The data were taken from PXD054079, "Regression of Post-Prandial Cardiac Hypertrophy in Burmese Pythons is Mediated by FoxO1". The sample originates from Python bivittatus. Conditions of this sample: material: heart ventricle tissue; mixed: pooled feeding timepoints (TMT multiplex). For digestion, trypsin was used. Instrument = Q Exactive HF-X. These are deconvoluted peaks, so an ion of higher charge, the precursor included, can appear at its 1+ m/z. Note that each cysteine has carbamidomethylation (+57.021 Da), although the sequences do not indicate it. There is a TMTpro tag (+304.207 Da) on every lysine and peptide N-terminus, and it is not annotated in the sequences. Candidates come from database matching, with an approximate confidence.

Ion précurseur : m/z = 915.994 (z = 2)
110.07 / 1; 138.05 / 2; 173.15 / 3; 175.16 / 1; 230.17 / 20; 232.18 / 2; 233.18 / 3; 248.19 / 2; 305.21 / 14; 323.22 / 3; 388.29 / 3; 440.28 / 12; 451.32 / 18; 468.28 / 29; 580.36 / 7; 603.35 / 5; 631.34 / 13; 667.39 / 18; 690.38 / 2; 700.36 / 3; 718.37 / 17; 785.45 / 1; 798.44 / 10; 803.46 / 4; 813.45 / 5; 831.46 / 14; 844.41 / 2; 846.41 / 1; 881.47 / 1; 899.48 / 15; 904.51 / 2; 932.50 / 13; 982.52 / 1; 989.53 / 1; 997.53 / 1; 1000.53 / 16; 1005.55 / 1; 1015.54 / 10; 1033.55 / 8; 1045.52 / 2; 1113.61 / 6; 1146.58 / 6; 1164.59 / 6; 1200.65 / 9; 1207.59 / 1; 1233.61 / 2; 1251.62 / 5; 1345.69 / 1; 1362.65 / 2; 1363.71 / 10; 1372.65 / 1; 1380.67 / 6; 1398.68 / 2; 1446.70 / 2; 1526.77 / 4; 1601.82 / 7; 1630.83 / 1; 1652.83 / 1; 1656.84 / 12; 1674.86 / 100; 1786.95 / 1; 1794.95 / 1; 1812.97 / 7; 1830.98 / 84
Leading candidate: YYSLTTMSEK
Est. probability: 99%
Other candidates: none found
Modified residues: only the fixed ones
Molecular formula: C70[13C]14H133N13[15N]4O25S
Calculated monoisotopic mass: 1829.9730 Da
Share of listed intensity explained: 66%
Cleavages seen: 9 of 9
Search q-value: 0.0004
Protein match: Creatine kinase S-type, mitochondrial (CKMT2, A0A9F2N2V7)
Protein positions: 207-216
Neutral mass: 1829.973 Da
Marked peaks: cleaved tag at 305.21, a1 at 440.28, y1 at 451.32, b1 at 468.28, y2 at 580.36, a2 at 603.35, b2 at 631.34, y3 at 667.39, a3 at 690.38, b3-H2O at 700.36, b3 at 718.37, y4 at 798.44, a4 at 803.46, b4-H2O at 813.45, b4 at 831.46, y5-H2O at 881.47, y5 at 899.48, a5 at 904.51, b5 at 932.50, y6-H2O at 982.52, y6 at 1000.53, a6 at 1005.55, b6-H2O at 1015.54, b6 at 1033.55, y7 at 1113.61, b7-H2O at 1146.58, b7 at 1164.59, y8 at 1200.65, b8-H2O at 1233.61, b8 at 1251.62, y9-H2O at 1345.69, b9-H2O at 1362.65, y9 at 1363.71, b9 at 1380.67, prec at 1830.98